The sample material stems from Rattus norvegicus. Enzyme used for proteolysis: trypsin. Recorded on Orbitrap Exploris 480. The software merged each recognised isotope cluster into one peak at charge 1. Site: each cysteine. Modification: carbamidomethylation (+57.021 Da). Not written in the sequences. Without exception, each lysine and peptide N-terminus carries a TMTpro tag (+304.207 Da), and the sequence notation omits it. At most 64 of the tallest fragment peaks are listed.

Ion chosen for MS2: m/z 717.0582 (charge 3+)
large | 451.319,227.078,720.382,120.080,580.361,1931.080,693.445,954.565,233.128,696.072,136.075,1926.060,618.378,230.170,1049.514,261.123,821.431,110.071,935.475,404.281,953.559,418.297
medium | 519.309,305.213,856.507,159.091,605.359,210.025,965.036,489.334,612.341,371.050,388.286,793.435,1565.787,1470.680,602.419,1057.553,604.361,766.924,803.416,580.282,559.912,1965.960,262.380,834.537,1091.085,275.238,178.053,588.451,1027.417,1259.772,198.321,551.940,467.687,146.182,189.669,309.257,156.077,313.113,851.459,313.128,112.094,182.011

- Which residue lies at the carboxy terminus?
  That is lysine (K).

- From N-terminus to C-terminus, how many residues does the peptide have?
  Peptide length = 14 residues.

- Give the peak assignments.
  451.319 [y1] | 580.361 [y2] | 693.445 [y3] | 856.507 [y4] | 953.559 [y5] | 404.281 [b1] | 605.359 [b4] | 720.382 [b5] | 821.431 [b6] | 935.475 [b7] | 1049.514 [b8] | 803.416 [b6-18] | 793.435 [a6] | 233.128 [int(PY-28)] | 261.123 [int(PY)] | 120.080 [immonium F] | 136.075 [immonium Y] | 305.213 [cleaved tag]

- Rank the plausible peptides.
  VGSGDTNNFPYLEK
Assignment confidence: 0.90

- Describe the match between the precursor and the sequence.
  Calculated m/z: 717.0522; error: +8.3 ppm.

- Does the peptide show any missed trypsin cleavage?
  Zero.

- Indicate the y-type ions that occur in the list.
  y1, y2, y3, y4 and y5.

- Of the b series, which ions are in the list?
  b1, b4, b5, b6, b7 and b8.